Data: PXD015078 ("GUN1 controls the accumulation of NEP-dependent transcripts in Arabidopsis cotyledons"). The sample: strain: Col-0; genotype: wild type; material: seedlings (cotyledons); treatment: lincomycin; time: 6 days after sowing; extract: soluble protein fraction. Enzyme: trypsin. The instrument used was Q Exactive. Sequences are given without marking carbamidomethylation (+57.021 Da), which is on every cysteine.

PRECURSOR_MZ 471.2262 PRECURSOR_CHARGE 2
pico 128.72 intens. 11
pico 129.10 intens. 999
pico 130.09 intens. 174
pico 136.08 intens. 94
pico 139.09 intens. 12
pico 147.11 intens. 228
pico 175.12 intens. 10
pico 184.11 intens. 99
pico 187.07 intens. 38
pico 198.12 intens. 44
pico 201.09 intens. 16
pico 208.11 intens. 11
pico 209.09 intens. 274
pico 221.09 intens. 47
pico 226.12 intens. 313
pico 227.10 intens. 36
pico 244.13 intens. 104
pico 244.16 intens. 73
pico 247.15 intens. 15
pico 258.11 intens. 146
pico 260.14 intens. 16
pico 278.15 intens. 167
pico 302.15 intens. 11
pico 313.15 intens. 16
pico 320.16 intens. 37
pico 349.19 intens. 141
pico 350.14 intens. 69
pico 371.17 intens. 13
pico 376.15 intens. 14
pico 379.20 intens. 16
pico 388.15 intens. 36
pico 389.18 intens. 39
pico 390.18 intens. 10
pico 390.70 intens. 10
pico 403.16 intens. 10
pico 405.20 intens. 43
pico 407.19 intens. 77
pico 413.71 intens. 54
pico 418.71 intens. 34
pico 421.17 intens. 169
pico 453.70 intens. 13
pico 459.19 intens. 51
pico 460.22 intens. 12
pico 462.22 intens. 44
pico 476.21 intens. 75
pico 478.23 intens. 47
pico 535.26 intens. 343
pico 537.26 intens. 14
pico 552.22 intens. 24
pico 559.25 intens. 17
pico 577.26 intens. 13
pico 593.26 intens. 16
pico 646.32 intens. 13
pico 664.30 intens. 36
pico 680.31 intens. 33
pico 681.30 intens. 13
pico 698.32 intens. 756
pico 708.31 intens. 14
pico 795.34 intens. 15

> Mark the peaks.
147.11: y1, 278.15: y2, 349.19: y3, 478.23: y4, 535.26: y5, 698.32: y6, 413.71: y7(2+), 244.13: b2, 407.19: b3, 593.26: b5, 664.30: b6, 795.34: b7, 129.10: y1-H2O, 130.09: y1-NH3, 260.14: y2-H2O, 460.22: y4-H2O, 680.31: y6-H2O, 681.30: y6-NH3, 405.20: y7-NH3(2+), 226.12: b2-H2O, 227.10: b2-NH3, 389.18: b3-H2O, 379.20: a3, 462.22: p-H2O(2+), 187.07: internal GE, 201.09: internal EA, 221.09: internal YG, 258.11: internal GEA, 350.14: internal YGE, 421.17: internal YGEA, 136.08: imm. Y

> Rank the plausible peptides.
DKYGEAMK [99%]